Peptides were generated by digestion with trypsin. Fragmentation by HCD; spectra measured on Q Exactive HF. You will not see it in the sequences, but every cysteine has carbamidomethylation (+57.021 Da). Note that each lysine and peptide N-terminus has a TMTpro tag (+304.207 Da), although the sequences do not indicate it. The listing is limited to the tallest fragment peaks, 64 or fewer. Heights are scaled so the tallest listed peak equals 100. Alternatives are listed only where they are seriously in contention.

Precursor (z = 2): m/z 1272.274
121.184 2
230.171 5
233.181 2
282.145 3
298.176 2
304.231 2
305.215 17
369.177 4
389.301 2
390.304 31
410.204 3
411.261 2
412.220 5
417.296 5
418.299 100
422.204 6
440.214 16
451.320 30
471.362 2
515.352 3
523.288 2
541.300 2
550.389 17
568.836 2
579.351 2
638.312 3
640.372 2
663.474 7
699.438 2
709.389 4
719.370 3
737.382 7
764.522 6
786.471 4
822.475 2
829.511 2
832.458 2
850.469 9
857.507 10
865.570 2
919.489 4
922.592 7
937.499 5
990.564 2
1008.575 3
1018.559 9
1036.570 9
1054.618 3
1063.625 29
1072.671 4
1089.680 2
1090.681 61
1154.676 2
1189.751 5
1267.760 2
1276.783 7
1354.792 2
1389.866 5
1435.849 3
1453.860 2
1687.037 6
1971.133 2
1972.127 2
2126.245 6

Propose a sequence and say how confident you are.
IPPSSAPTVLSVPAGTTIVK
Confidence: confident

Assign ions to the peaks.
451.320 y1
550.389 y2
663.474 y3
764.522 y4
865.570 y5
922.592 y6
1090.681 y8
1189.751 y9
1276.783 y10
1389.866 y11
1687.037 y14
2126.245 y19
1063.625 y19^2+
418.299 b1
515.352 b2
699.438 b4
786.471 b5
857.507 b6
1154.676 b9
1267.760 b10
1354.792 b11
1453.860 b12
1072.671 y8-H2O
1054.618 y19-H2O^2+
1435.849 b12-H2O
390.304 a1
829.511 a6
282.145 int PPS
298.176 int PTV
369.177 int PPSS
411.261 int PTVL
440.214 int PPSSA
541.300 int PAGTTI
305.215 tag ion